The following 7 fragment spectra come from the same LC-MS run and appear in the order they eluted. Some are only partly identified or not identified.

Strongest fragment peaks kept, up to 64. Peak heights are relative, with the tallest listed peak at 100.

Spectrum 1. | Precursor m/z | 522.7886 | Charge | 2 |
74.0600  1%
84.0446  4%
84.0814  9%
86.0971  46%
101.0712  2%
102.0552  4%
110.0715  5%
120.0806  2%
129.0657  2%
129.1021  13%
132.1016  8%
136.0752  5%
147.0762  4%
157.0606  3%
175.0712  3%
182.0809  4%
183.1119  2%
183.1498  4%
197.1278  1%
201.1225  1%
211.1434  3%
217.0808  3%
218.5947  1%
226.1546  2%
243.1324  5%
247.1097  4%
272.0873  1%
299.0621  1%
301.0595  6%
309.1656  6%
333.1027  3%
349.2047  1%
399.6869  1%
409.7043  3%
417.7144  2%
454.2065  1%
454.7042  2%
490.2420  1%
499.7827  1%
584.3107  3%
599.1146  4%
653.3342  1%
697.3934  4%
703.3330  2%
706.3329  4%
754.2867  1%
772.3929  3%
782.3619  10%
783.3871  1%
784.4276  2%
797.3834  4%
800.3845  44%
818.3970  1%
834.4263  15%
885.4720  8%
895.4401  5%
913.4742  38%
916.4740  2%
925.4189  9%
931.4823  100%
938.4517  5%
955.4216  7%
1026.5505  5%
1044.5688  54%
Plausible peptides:
#1 LPKRSDSEL (confidence 95%)
Formula: C44H77N13O16; Calculated mass: 1043.5611 Da; Share of listed intensity explained: 63%; Source protein: Regulator of nonsense transcripts 3B (UPF3B, Q9BZI7); Organism: Homo sapiens; Neutral mass: 1043.563 Da; Order not shown by the fragments: R4-D6
Fragment ions: 84.04 = imm(E-H2O), 84.08 = imm(K-NH3), 86.10 = imm(L/I), 102.06 = imm(E), 132.10 = y1, 183.15 = a2, 211.14 = b2, 217.08 = SE internal, 226.15 = PK internal, 243.13 = y2-H2O, 349.20 = b6(2+), 417.71 = y7(2+), 584.31 = PKRSD internal, 697.39 = b6, 706.33 = y6, 784.43 = b7, 834.43 = y7, 885.47 = a8, 913.47 = b8, 931.48 = y8, 1044.57 = precursor

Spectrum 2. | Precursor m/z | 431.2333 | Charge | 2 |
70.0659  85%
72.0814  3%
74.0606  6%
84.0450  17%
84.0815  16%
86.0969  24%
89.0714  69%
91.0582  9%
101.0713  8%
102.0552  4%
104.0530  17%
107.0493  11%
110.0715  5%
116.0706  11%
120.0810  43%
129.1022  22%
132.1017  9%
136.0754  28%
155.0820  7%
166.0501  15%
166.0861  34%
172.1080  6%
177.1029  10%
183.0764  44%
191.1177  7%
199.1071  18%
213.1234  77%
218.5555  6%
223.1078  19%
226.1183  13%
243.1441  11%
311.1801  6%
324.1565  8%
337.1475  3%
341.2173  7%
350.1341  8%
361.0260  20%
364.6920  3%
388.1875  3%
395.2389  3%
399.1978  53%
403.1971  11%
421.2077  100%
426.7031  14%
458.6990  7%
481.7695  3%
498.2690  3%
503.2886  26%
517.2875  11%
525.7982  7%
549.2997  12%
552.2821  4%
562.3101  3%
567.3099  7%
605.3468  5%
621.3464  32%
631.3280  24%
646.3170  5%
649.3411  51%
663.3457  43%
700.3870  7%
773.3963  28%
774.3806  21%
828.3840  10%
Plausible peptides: no confident match
Neutral mass: 860.452 Da

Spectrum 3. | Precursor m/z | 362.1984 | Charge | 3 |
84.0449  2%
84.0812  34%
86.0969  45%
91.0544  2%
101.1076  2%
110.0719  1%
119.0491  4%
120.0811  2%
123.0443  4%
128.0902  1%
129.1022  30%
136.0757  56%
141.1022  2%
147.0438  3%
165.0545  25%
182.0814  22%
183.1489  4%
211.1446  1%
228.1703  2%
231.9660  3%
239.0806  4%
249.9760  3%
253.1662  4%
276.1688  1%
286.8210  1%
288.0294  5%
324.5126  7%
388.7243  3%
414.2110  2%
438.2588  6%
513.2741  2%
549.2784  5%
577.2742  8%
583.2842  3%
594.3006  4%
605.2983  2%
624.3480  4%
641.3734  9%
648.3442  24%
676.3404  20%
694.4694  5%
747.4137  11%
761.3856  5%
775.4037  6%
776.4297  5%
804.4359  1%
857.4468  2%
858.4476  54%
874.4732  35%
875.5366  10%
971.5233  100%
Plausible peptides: not identified
Neutral mass: 1083.573 Da

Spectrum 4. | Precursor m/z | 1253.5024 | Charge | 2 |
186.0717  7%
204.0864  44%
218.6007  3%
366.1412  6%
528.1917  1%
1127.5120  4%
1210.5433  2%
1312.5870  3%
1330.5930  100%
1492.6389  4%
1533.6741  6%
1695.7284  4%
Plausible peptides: unknown
Neutral mass: 2504.990 Da

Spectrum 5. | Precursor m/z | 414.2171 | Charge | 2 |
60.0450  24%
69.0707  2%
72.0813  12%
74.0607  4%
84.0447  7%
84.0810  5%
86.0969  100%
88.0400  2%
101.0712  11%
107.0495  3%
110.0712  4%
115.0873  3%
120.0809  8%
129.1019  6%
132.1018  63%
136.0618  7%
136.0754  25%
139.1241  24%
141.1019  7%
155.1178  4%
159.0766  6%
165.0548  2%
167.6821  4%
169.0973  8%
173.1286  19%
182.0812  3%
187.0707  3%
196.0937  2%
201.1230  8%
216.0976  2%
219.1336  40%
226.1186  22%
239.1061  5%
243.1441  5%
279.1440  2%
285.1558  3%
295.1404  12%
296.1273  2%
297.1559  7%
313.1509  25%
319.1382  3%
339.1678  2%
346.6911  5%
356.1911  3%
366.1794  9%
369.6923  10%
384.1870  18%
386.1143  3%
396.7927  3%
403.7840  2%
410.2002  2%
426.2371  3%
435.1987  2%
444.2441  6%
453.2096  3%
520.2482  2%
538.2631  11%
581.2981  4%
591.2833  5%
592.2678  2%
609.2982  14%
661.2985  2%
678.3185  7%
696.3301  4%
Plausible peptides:
#1 APQSPGASI (confidence 90%)
Formula: C35H58N10O13; Calculated mass: 826.4185 Da; Share of listed intensity explained: 69%; Neutral mass: 826.420 Da; Order not shown by the fragments: A1-P2, P5-G6
Fragment ions: 60.05 = imm(S), 84.04 = imm(Q-NH3), 86.10 = imm(L/I), 101.07 = imm(Q), 132.10 = y1, 141.10 = a2, 159.08 = AS internal, 169.10 = b2, 201.12 = y2-H2O, 216.10 = QS internal, 219.13 = y2, 226.12 = PQ internal, 279.14 = b3-H2O, 295.14 = PQS-H2O internal, 297.16 = b3, 313.15 = PQS internal, 356.19 = a4, 366.18 = b4-H2O, 384.19 = b4, 410.20 = PQSP internal, 426.24 = y5-H2O, 444.24 = y5, 520.25 = b6-H2O, 538.26 = b6, 591.28 = b7-H2O, 592.27 = b7-NH3, 609.30 = b7, 678.32 = b8-H2O, 696.33 = b8

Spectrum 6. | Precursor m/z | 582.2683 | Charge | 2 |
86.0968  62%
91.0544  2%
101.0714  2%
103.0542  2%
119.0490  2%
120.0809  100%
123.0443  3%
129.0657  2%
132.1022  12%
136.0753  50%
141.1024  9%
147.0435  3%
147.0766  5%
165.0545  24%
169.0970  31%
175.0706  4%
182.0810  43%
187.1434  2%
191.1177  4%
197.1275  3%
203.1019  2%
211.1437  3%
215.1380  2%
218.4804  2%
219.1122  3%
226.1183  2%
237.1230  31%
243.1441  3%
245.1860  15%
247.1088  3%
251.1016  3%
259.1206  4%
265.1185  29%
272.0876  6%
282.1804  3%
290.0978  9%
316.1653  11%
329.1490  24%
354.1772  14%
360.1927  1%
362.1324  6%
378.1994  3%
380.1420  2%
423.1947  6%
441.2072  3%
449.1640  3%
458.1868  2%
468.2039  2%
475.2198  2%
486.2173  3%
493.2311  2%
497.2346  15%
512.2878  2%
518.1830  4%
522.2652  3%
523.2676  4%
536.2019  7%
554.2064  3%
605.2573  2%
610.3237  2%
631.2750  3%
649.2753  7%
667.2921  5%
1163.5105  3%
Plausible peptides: no confident match
Neutral mass: 1162.522 Da

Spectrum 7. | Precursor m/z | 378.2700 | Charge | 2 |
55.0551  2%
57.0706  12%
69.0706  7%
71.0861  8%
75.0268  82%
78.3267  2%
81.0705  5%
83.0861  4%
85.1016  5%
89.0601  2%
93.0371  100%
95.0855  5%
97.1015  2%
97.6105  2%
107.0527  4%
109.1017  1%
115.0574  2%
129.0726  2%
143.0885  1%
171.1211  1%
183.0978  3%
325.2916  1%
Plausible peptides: no peptide assigned
Neutral mass: 754.525 Da

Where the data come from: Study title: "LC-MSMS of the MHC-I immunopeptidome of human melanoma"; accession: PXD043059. Biological source: Homo sapiens. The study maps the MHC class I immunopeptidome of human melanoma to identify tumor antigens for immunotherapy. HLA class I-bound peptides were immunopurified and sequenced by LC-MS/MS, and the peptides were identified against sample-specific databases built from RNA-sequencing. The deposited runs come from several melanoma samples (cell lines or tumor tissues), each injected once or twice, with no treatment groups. Sample details: extract: MHC class I immunoprecipitated peptides. Protease treatment was omitted before the peptides were measured. Acquired on orbitrap.